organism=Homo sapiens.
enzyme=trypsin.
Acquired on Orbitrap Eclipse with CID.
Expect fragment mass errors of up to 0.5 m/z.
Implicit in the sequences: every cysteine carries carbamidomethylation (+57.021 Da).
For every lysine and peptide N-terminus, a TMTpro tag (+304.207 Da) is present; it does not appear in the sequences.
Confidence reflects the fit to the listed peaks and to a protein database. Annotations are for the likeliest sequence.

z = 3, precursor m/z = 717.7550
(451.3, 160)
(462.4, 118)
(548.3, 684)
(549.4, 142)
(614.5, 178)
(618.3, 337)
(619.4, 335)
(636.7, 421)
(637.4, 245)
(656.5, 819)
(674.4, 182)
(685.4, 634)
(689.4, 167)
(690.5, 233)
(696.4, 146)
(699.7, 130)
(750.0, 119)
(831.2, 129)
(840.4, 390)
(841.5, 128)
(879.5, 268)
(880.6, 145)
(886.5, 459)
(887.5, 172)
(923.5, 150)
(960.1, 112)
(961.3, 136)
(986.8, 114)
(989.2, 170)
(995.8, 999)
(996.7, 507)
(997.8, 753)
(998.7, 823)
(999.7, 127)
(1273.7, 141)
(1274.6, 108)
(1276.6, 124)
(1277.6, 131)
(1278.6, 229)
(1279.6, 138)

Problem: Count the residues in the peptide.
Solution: It has 11 residues.

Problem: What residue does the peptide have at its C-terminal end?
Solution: Lysine (K).

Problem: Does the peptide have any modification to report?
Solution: None to report.

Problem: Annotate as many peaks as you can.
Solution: 451.3: y1; 636.7: b6++; 656.5: y6++; 685.4: b7++; 831.2: y9++; 840.4: b5; 841.5: b5 isotope; 879.5: y5

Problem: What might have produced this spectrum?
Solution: SVYADKPETTK, very high

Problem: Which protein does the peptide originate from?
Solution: Alpha-1-acid glycoprotein 1 (ORM1, P02763), residues 143 to 153.

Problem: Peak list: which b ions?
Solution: b5, b6 and b7.

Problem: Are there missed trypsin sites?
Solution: Zero.

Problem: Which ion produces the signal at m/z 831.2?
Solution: The peak at m/z 831.2 comes from y9++, that is, the last 9 residues (YADKPETTK), charge 2+.